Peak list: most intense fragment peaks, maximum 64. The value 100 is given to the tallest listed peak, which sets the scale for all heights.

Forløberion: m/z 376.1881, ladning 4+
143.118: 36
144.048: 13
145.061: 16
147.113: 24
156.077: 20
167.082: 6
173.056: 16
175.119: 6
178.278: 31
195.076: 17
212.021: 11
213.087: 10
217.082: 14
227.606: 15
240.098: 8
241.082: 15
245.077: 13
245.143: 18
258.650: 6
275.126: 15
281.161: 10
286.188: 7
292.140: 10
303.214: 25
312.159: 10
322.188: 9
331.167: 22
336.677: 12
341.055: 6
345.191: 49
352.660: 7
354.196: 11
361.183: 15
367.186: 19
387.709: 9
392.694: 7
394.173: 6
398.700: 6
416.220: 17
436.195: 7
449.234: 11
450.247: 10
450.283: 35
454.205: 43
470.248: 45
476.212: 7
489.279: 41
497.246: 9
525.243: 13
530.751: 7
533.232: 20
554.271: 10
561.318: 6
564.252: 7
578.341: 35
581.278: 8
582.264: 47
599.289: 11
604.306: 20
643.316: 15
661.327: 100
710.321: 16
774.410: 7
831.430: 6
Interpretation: EEGRAGAGLGDGERK (99%)
PTMs: none; Precursor error: -3.2 ppm; Intensity explained: 45%; Bonds covered: 7 of 14; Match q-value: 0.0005; Measured neutral mass: 1500.723 Da; Order not shown by the fragments: E1-A7, G12-E13
What each peak is: 145.061 = internal-GD-CO; 147.113 = y_1; 173.056 = internal-GD; 227.606 = b_4-H2O^2; 241.082 = b_2-H2O; 245.143 = y_4^2; 286.188 = y_2-NH3; 303.214 = y_2; 331.167 = y_6^2; 387.709 = y_7^2; 416.220 = y_8^2; 454.205 = b_4-H2O; 489.279 = y_4; 525.243 = b_5-H2O; 582.264 = b_6-H2O; 604.306 = y_5; 643.316 = y_6-H2O; 661.327 = y_6; 710.321 = b_8-H2O; 774.410 = y_7; 831.430 = y_8

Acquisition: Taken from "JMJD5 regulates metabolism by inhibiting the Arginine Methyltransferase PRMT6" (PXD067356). The study's record names Homo sapiens and Mus musculus. The study asks how the dioxygenase JMJD5 acts on its targets and identifies arginine hydroxylation of ISY1, which then inhibits PRMT6. These runs analyse ISY1 in the presence of wild-type or catalytically dead JMJD5, in triplicate, presumably to detect the JMJD5-dependent hydroxylation. The sample: genotype: JMJD5 wild type. Protease: trypsin. Instrument used: Orbitrap Fusion Lumos. Fragmentation used: HCD.